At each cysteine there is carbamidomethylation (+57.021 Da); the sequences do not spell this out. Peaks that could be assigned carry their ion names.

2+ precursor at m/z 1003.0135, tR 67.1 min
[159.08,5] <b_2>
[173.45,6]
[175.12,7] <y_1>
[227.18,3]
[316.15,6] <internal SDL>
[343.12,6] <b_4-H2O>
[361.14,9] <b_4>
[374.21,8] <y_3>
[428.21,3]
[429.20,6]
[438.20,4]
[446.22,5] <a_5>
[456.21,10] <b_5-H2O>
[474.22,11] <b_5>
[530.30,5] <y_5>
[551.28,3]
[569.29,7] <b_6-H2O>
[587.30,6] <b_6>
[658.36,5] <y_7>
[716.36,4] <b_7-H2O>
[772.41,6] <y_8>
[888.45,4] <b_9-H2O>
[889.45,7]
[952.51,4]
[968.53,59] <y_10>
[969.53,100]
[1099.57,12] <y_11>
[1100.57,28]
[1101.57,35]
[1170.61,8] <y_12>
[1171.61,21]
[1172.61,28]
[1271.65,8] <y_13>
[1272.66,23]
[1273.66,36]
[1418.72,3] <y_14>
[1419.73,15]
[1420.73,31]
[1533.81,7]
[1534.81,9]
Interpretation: GTSDLLFTAMPVNGAGVAQR
Chance of being right: 99%
Modifications: none | Calculated monoisotopic mass: 2004.0099 Da | Intensity explained: 34% | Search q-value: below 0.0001 | Source protein: Porin (SMUL_3013, A0AA86DZD5) | Residues: 300-319 | Taxon: Sulfurospirillum multivorans | Order not fixed by the main ion series: G1-T2, S3-D4, P11-V12, G14-A15, G16-V17, A18-Q19

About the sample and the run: The study covers Sulfurospirillum multivorans and Sulfurospirillum cavolei NBRC 109482. Sample details: material: cells; extract: crude extract, short SDS gel cleanup. enzyme=trypsin. The peptide ions were fragmented by HCD; the mass spectrometer was Orbitrap Fusion.